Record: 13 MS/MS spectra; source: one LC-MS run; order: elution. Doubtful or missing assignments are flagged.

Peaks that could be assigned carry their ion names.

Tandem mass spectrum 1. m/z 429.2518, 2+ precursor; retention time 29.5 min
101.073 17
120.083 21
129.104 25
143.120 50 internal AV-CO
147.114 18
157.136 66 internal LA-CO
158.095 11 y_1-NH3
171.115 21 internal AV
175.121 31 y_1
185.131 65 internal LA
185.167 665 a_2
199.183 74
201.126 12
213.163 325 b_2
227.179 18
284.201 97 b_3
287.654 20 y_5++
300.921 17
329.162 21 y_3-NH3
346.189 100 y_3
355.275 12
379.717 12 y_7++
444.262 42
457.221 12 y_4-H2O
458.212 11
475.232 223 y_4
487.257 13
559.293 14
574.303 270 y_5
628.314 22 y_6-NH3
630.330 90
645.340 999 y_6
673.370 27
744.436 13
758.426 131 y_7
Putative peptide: VLAVENGR
P(correct): 0.99
Lower-ranked matches: -
PTMs: none
Elemental formula: C36H64N12O12

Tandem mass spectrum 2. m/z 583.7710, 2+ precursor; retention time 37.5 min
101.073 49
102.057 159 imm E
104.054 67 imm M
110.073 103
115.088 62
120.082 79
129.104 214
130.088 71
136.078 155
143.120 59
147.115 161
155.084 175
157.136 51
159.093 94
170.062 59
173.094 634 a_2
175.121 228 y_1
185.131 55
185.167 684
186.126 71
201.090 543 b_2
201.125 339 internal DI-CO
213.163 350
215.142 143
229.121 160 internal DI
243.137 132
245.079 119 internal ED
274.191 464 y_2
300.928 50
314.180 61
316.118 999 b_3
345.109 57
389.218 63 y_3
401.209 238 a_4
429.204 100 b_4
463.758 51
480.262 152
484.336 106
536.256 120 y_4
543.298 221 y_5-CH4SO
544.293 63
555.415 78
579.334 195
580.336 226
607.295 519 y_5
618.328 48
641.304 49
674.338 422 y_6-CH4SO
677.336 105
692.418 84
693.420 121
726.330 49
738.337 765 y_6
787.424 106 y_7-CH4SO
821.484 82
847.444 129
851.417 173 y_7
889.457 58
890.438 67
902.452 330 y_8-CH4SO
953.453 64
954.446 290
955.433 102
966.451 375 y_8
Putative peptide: AEDIMAM(ox)DVR
P(correct): 0.99
Lower-ranked matches: -
PTMs: oxidation on M7
Elemental formula: C46H79N13O18S2
Species: Carnobacterium divergens

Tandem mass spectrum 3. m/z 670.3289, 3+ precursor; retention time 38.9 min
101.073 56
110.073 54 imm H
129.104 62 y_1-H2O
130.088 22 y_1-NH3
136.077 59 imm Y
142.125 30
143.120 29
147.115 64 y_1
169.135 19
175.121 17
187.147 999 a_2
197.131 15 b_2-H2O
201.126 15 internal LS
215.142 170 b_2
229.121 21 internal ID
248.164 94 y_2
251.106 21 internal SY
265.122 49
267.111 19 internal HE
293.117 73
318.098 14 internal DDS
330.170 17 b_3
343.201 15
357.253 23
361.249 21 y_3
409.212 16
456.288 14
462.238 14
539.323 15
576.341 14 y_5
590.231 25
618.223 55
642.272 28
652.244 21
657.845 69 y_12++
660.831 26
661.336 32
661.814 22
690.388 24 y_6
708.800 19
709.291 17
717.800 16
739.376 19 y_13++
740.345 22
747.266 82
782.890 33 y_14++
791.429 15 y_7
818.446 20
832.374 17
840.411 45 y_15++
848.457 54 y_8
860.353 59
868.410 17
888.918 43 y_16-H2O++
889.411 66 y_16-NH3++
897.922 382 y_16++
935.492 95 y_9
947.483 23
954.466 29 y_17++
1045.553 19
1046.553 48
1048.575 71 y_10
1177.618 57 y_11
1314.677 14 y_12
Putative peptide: TIDDSYHELSGTNNTITK
P(correct): 0.99
Lower-ranked matches: -
PTMs: none
Elemental formula: C84H133N23O34
Species: Carnobacterium divergens

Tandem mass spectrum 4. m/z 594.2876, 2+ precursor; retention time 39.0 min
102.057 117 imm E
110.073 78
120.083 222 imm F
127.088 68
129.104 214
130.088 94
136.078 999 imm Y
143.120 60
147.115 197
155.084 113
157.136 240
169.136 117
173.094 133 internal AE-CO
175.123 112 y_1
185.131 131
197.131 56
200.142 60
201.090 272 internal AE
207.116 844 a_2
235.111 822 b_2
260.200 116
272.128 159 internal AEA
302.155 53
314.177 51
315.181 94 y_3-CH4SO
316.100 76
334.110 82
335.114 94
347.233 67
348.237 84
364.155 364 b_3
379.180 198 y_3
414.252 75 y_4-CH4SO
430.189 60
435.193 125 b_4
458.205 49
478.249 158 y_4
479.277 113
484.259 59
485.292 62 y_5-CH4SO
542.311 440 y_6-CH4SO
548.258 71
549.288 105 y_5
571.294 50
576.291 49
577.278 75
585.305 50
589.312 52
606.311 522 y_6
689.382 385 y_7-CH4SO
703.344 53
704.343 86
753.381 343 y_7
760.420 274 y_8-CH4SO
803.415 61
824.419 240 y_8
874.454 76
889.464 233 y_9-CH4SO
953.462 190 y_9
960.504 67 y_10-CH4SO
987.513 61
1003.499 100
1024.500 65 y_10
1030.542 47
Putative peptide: YAEAFGAVGM(ox)R
P(correct): 0.99
Lower-ranked matches: -
PTMs: oxidation on M10
Elemental formula: C52H78N14O16S

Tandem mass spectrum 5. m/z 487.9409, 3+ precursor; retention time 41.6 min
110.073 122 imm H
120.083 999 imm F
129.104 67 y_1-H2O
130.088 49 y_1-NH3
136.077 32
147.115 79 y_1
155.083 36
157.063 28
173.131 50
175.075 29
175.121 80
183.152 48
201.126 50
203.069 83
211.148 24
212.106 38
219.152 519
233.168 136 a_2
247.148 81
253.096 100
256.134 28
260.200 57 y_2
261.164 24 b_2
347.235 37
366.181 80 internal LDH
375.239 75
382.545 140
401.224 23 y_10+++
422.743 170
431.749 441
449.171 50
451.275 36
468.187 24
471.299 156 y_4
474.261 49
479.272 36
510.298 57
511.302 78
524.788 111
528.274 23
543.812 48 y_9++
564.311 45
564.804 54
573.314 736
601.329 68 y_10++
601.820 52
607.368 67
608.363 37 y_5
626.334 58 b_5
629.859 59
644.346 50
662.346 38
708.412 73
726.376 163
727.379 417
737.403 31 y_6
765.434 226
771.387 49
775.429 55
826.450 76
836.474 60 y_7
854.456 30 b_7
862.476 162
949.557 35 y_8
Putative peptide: FLDHIVEHPNLK
P(correct): 0.99
Lower-ranked matches: -
PTMs: none
Elemental formula: C68H104N18O18

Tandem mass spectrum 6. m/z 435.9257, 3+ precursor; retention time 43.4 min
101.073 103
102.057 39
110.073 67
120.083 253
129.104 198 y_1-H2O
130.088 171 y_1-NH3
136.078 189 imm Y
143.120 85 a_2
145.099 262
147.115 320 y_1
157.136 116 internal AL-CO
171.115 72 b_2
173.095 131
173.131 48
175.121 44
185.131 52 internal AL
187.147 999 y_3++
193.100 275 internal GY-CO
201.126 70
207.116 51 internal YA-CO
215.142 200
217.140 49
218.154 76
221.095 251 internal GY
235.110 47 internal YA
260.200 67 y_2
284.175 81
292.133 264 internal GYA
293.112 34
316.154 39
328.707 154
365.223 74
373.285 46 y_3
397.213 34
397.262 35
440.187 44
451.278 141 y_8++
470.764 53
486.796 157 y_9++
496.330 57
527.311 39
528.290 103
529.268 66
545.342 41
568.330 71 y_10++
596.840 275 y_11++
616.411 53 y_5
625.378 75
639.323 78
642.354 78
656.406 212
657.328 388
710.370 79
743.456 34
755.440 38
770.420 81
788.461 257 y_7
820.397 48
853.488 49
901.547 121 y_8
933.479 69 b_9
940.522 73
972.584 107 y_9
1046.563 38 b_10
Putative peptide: IGYALGDKDIIK
P(correct): 0.99
Lower-ranked matches: -
PTMs: none
Elemental formula: C60H100N14O18
Species: Carnobacterium divergens

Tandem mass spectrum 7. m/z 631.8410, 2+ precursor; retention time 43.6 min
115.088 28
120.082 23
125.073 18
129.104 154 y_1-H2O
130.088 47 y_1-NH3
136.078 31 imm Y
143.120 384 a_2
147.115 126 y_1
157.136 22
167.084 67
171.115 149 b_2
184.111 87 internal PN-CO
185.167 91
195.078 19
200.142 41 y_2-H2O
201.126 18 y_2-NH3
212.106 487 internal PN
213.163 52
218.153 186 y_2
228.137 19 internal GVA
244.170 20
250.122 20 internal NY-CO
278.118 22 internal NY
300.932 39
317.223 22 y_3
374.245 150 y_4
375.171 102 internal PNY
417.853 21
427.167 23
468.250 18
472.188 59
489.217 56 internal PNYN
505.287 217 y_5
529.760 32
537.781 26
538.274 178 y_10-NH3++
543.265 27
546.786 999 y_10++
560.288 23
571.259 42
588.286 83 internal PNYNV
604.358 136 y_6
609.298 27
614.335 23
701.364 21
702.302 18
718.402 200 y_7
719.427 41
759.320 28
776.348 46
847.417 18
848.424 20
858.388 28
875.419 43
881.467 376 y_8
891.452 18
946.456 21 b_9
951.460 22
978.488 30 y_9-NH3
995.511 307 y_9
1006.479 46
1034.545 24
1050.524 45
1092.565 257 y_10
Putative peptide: AVPNYNVMGVAK
P(correct): 0.99
Lower-ranked matches: -
PTMs: none
Elemental formula: C56H91N15O16S
Species: Carnobacterium divergens

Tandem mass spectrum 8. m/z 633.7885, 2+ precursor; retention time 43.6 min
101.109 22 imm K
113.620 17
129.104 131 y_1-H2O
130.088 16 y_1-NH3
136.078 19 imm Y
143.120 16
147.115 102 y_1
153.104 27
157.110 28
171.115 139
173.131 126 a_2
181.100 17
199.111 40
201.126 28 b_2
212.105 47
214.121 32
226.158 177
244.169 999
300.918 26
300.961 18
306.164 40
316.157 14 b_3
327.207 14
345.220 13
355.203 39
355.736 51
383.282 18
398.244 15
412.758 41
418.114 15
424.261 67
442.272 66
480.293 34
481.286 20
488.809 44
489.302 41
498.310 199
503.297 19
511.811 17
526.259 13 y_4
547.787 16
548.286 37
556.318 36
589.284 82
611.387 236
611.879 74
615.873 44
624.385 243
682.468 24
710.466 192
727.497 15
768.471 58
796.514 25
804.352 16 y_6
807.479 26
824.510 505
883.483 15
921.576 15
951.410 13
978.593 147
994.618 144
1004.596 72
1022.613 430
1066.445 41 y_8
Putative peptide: TVDFYDYESK
P(correct): 0.90
Lower-ranked matches: -
PTMs: none
Elemental formula: C58H79N11O21
Species: Carnobacterium divergens

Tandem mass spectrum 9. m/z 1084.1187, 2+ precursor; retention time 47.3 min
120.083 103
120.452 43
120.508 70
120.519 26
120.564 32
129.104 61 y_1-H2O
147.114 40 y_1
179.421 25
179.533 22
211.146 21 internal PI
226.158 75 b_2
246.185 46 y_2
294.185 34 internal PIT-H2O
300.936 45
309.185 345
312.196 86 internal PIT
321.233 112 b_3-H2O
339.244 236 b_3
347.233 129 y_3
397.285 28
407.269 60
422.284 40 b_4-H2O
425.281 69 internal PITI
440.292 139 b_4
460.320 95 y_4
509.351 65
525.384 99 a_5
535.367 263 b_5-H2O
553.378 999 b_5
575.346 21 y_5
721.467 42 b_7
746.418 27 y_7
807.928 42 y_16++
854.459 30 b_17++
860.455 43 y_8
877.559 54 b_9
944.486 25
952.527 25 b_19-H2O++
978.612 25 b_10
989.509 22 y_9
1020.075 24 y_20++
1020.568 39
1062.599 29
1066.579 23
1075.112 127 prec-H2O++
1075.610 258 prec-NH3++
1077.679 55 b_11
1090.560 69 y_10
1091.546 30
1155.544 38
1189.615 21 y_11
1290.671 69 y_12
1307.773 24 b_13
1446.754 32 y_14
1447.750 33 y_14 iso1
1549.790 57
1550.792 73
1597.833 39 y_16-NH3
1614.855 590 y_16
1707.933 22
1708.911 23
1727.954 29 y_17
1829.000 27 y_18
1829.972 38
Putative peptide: KPITIPAGVTVTENGNDITVK
P(correct): 0.99
Lower-ranked matches: -
PTMs: none
Elemental formula: C95H163N25O32
Species: Carnobacterium divergens

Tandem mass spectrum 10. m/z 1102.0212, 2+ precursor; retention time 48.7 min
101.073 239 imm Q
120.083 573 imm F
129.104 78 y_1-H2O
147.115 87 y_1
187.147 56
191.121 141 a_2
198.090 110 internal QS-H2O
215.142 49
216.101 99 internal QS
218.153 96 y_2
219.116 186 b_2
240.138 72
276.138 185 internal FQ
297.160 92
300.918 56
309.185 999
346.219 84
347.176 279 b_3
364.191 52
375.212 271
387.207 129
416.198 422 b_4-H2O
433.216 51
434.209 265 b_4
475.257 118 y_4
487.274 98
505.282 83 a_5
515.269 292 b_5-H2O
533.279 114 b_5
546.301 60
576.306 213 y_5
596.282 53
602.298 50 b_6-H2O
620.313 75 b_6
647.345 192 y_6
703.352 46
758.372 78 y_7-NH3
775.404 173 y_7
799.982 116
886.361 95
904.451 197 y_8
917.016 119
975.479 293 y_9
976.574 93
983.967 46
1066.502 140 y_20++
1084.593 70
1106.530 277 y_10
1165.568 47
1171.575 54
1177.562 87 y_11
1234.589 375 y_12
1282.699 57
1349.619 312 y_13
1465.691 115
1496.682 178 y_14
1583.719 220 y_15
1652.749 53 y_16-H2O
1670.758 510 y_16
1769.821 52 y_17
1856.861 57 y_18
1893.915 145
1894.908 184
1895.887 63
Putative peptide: AFQSVSSFDGAMAEQATEQAK
P(correct): 0.99
Lower-ranked matches: -
PTMs: none
Elemental formula: C93H143N25O35S

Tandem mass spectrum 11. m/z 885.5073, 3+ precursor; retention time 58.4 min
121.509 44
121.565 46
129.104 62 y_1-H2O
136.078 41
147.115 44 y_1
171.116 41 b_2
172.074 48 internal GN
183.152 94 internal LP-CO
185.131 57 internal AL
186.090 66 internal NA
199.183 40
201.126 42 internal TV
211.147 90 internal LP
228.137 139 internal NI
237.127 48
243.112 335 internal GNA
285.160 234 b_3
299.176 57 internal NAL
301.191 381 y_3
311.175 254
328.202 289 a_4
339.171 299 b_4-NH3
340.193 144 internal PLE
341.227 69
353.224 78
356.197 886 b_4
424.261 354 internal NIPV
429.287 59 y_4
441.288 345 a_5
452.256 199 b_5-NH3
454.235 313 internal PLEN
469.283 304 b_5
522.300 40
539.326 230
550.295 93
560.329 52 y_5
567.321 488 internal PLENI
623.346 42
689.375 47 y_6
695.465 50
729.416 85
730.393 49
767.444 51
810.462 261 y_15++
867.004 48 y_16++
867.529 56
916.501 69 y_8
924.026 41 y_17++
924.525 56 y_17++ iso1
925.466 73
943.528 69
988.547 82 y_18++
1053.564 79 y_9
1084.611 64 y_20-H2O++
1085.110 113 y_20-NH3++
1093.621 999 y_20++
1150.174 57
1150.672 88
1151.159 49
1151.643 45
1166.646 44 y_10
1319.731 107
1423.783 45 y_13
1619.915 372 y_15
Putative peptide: IGNALPLENIPVGTVIHNIEMKPGK
P(correct): 0.99
Lower-ranked matches: -
PTMs: none
Elemental formula: C119H200N32O34S
Species: Carnobacterium divergens

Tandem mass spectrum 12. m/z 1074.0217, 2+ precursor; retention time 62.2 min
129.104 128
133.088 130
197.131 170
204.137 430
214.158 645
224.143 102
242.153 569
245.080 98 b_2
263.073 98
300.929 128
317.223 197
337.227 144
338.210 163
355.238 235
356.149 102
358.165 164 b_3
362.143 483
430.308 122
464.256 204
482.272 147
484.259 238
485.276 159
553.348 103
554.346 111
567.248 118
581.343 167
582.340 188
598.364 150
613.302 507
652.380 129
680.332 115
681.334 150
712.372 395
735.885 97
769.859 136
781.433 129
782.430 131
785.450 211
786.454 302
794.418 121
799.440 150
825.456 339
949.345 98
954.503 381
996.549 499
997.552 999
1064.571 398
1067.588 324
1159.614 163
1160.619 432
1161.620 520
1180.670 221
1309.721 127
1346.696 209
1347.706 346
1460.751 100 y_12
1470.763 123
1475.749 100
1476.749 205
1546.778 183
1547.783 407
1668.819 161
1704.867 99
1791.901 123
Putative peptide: EDLVDDPELTDLVEM(ox)EIR
P(correct): 0.60
Lower-ranked matches: -

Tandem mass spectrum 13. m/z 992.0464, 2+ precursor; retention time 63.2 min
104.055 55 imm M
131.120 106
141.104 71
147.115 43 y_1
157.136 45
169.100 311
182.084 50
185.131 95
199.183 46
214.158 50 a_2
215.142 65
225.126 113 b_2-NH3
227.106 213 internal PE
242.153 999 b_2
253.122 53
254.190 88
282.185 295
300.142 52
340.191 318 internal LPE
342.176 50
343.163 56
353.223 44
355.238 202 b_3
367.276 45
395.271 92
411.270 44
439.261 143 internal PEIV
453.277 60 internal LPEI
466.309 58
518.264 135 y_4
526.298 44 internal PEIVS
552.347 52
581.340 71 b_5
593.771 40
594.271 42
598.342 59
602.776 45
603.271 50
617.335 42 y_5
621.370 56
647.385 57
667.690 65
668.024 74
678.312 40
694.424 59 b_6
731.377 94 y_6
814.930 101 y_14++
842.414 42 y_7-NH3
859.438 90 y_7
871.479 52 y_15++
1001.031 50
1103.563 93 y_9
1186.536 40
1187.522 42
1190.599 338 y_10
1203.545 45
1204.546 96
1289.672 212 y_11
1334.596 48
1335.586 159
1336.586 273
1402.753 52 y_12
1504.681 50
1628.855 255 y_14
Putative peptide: LQLPEIVSIMQNVNQEK
P(correct): 0.99
Lower-ranked matches: -
PTMs: none
Elemental formula: C86H147N23O28S

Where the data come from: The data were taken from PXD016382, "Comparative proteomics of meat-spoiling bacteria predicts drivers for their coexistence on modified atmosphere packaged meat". Experimental condition: material: bacterial cells; medium: meat simulation medium; time: exponential growth phase. Proteins were cut into peptides with trypsin. Mass spectrometer: Q Exactive HF-X. Fragmentation method: HCD.